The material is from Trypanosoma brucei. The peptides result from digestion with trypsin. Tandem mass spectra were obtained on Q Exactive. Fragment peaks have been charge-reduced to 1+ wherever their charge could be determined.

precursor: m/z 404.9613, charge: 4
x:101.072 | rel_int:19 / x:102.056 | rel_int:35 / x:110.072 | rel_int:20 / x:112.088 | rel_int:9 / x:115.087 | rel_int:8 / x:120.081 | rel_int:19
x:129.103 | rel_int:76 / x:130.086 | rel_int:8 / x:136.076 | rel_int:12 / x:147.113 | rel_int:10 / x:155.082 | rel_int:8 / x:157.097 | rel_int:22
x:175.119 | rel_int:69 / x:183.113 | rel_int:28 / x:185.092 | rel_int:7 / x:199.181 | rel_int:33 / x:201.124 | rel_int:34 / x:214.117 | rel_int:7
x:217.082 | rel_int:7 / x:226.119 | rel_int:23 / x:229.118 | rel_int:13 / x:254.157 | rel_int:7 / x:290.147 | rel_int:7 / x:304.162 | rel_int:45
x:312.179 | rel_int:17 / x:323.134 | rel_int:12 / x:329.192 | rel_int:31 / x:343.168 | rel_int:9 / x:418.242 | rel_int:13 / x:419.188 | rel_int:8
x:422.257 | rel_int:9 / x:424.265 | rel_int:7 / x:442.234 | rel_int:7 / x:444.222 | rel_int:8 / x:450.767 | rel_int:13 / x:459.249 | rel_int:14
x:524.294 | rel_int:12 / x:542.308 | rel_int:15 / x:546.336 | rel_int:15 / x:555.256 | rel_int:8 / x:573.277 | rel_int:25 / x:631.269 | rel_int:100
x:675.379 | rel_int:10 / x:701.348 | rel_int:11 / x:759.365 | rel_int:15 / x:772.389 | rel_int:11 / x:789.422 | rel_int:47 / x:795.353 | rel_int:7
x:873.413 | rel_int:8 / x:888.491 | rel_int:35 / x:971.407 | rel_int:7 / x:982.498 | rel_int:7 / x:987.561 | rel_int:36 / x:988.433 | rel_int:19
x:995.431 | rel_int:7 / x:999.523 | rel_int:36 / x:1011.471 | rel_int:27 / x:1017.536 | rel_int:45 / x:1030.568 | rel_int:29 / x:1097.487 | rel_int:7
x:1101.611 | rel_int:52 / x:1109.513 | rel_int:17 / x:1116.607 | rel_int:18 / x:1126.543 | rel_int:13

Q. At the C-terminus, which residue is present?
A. Arginine, written R.

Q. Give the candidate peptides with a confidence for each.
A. VGGASEVEVNEKKDR
Confidence: 99%

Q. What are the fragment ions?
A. 102.056: imm. E, 112.088: imm. R-17, 129.103: a2, 157.097: b2, 175.119: y1, 214.117: b3, 290.147: y2, 418.242: y3, 546.336: y4, 675.379: y5, 772.389: y6-17, 789.422: y6, 888.491: y7, 999.523: y8-18, 1017.536: y8, 1116.607: y9

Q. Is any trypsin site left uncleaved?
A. 2 left uncut: after K12 and K13.